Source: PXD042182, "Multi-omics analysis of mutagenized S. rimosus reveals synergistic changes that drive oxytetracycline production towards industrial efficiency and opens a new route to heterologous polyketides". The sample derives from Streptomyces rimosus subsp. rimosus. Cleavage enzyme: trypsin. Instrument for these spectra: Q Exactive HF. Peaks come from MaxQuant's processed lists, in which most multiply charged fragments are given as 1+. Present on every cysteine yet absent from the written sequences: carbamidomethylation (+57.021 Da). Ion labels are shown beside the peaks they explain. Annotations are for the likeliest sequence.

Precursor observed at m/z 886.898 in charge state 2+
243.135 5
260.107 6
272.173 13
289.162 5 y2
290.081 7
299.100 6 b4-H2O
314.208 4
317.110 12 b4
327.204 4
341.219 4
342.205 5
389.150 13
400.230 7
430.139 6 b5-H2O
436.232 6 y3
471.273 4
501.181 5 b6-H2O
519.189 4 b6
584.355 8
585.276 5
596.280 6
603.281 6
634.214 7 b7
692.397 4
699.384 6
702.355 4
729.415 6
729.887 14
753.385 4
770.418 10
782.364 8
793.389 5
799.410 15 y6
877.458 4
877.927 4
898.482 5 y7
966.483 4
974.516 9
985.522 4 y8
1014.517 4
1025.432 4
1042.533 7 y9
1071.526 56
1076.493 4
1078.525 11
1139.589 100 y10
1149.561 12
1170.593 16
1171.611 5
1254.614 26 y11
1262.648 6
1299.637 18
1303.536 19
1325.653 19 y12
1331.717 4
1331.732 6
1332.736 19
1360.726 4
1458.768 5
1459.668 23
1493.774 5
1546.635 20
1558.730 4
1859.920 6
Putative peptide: N[+0.9840]GGSMADPGSVSYLFNR
ID confidence: 0.95
Mods: deamidation on N1; Calculated mass: 1771.7835 Da; Explained intensity: 35%; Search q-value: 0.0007; Source protein: Probable transcriptional regulatory protein SRIMR7_34210 (SRIMR7_34210, A0ABY3ZBQ4); Organism: Streptomyces rimosus; Neutral mass: 1771.781 Da